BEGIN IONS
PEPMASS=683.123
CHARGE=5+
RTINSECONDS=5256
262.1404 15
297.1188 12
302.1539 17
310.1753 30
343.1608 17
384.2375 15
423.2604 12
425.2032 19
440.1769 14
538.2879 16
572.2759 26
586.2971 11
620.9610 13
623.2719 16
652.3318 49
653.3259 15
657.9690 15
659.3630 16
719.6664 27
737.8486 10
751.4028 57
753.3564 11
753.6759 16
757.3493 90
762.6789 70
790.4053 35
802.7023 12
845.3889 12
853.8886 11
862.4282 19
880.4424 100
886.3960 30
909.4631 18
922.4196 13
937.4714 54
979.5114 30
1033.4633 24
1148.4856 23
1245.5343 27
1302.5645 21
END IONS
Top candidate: RGVAFGAMFPHSTDTMHQANEFVEVNDLYK, very high
Theoretical neutral mass: 3410.5812 Da
Explained intensity: 60%
Bond coverage: 18 of 29
Observed mass: 3410.579 Da
Fragment ions:
- 310.1753: y2+
- 423.2604: y3+
- 538.2879: y4+
- 652.3318: y5+
- 751.4028: y6+
- 880.4424: y7+
- 979.5114: y8+
- 384.2375: b4+
- 659.3630: b7+
- 790.4053: b8+
- 937.4714: b9+
- 586.2971: b11++
- 737.8486: b14++
- 853.8886: b16++
- 922.4196: b17++
- 657.9690: b18+++
- 719.6664: b20+++
- 762.6789: b21+++
- 862.4282: y7-H2O+
- 845.3889: b16-NH3++
- 343.1608: int EVN
Apparently also in the isolation window: GIMMENAGPDFEGQFYDK, charge 3, m/z 683.63; its peaks: y2+ 262.1404, b3+ 302.1539, y3+ 425.2032, y4+ 572.2759, y6+ 757.3493, y7+ 886.3960, y8+ 1033.4633, y9+ 1148.4856, y11+ 1302.5645

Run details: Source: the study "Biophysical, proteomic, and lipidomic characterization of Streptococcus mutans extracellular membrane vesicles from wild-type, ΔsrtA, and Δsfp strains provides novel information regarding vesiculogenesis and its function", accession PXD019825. Species of origin: Streptococcus mutans serotype C. Conditions of this sample: material: cytoplasmic membrane; medium: Terleckyj defined medium; genotype: srtA deletion. The proteins had been digested by trypsin. Instrument for these spectra: Q Exactive HF.